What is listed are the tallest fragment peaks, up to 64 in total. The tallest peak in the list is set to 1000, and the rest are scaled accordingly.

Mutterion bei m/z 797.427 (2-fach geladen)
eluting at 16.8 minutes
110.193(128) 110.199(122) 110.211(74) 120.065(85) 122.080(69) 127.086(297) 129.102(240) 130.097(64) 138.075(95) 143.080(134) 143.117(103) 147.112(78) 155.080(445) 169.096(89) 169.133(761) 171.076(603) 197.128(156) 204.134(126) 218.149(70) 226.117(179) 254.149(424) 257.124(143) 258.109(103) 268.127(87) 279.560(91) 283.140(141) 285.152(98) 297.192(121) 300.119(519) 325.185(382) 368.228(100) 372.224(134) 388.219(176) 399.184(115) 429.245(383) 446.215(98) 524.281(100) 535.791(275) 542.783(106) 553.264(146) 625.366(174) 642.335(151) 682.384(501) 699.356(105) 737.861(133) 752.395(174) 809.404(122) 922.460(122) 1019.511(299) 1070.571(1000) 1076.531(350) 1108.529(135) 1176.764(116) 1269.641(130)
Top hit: PVGAAGAPGPHGPVGPAGK
Certainty: very strong, 99%
Intensity explained: 57% | Bonds covered: 10 of 18 | Species: Homo sapiens | Precursor neutral mass: 1592.839 Da
Annotated peaks: 1070.571: y12, 169.133: a2, 682.384: y8, 155.080: internal PG, 254.149: b3, 429.245: y5, 325.185: b4, 127.086: internal PG-CO, 535.791: y12^2, 129.102: y1-H2O, 226.117: internal GAP, 625.366: y7, 197.128: b2, 257.124: internal GAAG, 283.140: internal GAPG, 143.080: internal AA, 372.224: y4, 204.134: y2, 297.192: a4, 524.281: b7, 446.215: internal PGPHG, 169.096: internal AP, 147.112: y1

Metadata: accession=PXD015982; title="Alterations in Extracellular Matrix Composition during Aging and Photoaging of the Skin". Organism of origin: Homo sapiens. Cryo-milled skin was extracted step-wise into a cellular fraction (NaCl/CHAPS), a soluble ECM fraction (chaotrope) and an insoluble ECM fraction (CNBr digest). Each fraction was digested by FASP with trypsin and analysed by nanoLC C18 120-min gradient on an LTQ Orbitrap Velos with top-20 CID. Conditions of this sample: material: skin, hip; extract: insoluble ECM fraction (CNBr digest). Proteins were cut into peptides with trypsin. The instrument in this experiment was LTQ Orbitrap Velos.